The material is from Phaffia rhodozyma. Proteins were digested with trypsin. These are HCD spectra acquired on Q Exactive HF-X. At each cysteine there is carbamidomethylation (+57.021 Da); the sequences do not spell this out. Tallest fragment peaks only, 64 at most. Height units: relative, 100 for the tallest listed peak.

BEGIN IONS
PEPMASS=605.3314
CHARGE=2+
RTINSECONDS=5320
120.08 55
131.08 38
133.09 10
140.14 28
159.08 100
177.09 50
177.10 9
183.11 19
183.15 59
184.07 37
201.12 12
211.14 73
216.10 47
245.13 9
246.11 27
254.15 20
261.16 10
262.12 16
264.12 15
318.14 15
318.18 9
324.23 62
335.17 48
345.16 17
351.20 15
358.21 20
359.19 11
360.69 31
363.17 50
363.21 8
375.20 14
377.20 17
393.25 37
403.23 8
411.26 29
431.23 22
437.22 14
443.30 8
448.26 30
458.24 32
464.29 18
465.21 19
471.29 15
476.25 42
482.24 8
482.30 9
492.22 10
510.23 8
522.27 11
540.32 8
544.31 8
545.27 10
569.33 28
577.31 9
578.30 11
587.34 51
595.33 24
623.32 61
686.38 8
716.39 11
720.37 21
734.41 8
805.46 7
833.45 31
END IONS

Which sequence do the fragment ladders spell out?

The precursor sits at m/z 605.3314 with charge 2+, so the neutral mass is 1208.648 Da.

From a start of water plus a proton (19.018), the y ions read from the C-terminal end:
y2 177.09: +158.07 = a gap (could be A + S, or G + T, in either order)
y3 264.12: +87.03 = S
y4 377.20: +113.08 = L/I
y6 587.34: +210.14 = a gap (could be L/I + P, in either order)
y7 734.41: +147.07 = F
Last y ion to whole peptide (MH+): 475.25 = a gap, left open

Starting from a proton (1.007), the b series reads from the N-terminus:
b2 159.08: +158.07 = a gap (could be A + S, or G + T, in either order)
b3 216.10: +57.02 = G
b4 363.17: +147.07 = F
b5 476.25: +113.08 = L/I
b6 623.32: +147.07 = F
b7 720.37: +97.05 = P
b8 833.45: +113.08 = L/I

Combined: [158.07]GFLFPLLS[158.07]. These steps give only the mass of each gap. Leu and Ile weigh the same, so both are written L.

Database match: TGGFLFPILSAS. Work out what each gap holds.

158.07: TG, 158.069 by calculation
158.07: AS, 158.069 by calculation
The whole peptide comes to 1208.644 Da, against 1208.648 measured.

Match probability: 99%
Peaks accounted for: 120.08 -> immonium F, 131.08 -> a2, 159.08 -> b2, 177.09 -> y2, 183.11 -> internal LS-H2O, 183.15 -> internal PI-CO, 201.12 -> internal LS, 211.14 -> internal PI, 216.10 -> b3, 245.13 -> internal FP, 246.11 -> y3-H2O, 261.16 -> internal FL, 262.12 -> internal GGF, 264.12 -> y3, 318.18 -> internal GFL, 324.23 -> internal PIL, 335.17 -> a4, 345.16 -> b4-H2O, 358.21 -> internal LFP, 359.19 -> y4-H2O, 363.17 -> b4, 375.20 -> internal GGFL, 377.20 -> y4, 411.26 -> internal PILS, 448.26 -> a5, 458.24 -> b5-H2O, 471.29 -> internal LFPI, 476.25 -> b5, 482.30 -> internal PILSA, 569.33 -> y6-H2O, 587.34 -> y6, 595.33 -> a6, 623.32 -> b6, 716.39 -> y7-H2O, 720.37 -> b7, 734.41 -> y7, 805.46 -> a8, 833.45 -> b8